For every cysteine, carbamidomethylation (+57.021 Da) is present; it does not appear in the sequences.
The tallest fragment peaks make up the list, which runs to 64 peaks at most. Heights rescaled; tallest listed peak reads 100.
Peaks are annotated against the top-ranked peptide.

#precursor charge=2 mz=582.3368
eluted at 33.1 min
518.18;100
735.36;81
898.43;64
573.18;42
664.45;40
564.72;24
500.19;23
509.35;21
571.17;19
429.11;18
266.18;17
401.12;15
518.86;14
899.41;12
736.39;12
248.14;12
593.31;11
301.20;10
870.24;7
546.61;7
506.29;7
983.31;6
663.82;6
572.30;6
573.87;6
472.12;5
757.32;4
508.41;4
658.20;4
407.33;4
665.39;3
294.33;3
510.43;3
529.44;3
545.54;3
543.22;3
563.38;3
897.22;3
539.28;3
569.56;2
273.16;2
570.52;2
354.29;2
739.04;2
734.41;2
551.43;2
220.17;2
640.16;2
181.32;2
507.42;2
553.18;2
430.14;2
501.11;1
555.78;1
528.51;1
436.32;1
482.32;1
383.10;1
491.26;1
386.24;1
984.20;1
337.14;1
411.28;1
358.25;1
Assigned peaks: 248.14 [b3-H2O], 266.18 [b3], 401.12 [a4], 407.33 [y3], 429.11 [b4], 430.14 [b4 M+1], 472.12 [a5], 500.19 [b5], 501.11 [b5 M+1], 506.29 [y4], 507.42 [y4 M+1], 509.35 [y9-H2O++], 518.18 [y9++], 543.22 [a6], 571.17 [b6], 572.30 [b6 M+1], 573.18 [p-H2O++], 593.31 [y5], 658.20 [b7], 664.45 [y6], 665.39 [y6 M+1], 735.36 [y7], 736.39 [y7 M+1], 757.32 [b8], 870.24 [b9], 898.43 [y8], 899.41 [y8 M+1], 983.31 [b10], 984.20 [b10 M+1]
Top candidate: AGHYAASVIIR[+6.0201]
P(correct): 99%
Chemical formula: C46[13C]6H84N16O14
Theoretical neutral mass: 1162.6554 Da
Precursor error: +3.1 ppm
Share of listed intensity explained: 81%
Cleavages seen: 9 of 10
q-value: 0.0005
From protein: Adenosine kinase (Adk, P55264)
Residues: 338-348
Organism: Mus musculus
Measured neutral mass: 1162.659 Da
Order not shown by the fragments: A1-G2

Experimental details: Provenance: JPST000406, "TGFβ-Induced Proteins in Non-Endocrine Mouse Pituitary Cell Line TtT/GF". Sample origin: Mus musculus. Proteolysis was carried out with trypsin. Instrument of acquisition: LTQ Orbitrap. Low-resolution MS/MS; allow 0.5 m/z on fragment masses.